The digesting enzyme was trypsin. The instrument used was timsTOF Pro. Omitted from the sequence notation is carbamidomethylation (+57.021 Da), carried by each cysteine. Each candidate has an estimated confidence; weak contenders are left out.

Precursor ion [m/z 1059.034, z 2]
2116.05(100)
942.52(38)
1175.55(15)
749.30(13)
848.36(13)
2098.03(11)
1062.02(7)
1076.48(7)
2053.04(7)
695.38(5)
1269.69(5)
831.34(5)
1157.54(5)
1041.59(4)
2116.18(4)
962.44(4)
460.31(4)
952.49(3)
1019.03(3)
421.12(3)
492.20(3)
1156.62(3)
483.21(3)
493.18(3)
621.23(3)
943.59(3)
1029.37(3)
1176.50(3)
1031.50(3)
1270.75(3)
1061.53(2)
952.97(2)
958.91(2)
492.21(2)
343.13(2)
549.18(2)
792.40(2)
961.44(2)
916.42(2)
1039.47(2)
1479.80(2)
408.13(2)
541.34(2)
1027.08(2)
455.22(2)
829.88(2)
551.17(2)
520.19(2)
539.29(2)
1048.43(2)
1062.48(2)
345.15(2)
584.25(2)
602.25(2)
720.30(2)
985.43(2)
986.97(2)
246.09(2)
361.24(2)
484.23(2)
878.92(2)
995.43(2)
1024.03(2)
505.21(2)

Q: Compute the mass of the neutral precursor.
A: Using (m/z − 1.00728) × 2, the mass is 2116.053 Da.

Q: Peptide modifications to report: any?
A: Yes, the peptide has oxidation on M4.

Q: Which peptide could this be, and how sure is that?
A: VNMM(+15.99)EQVLDVPQQEVITK (confidence 90%); alternatively VNM(+15.99)MEQVLDVPQQEVITK (confidence 5%)
The fragments leave the site open.

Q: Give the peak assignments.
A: [(942.52, "y(8)"), (1175.55, "b(10)"), (749.30, "b(6)"), (848.36, "b(7)"), (1076.48, "b(9)"), (1269.69, "y(11)"), (831.34, "b(7)-NH3"), (1157.54, "b(10)-H2O"), (1041.59, "y(9)"), (460.31, "y(4)"), (952.49, "y(16)++"), (492.20, "b(4)"), (1156.62, "y(10)"), (483.21, "internal PQQE"), (621.23, "b(5)"), (961.44, "b(8)"), (1479.80, "y(13)-NH3"), (345.15, "b(3)"), (361.24, "y(3)")]

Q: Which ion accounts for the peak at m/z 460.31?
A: mz=460.31; ion=y(4); description=the last 4 residues (VITK), charge 1+

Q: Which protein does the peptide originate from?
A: Protein QmcA (CCNA_03485, A0A0H3CDE5), residues 60 to 77.

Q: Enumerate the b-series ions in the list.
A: b3, b4, b5, b6, b7, b8, b9 and b10.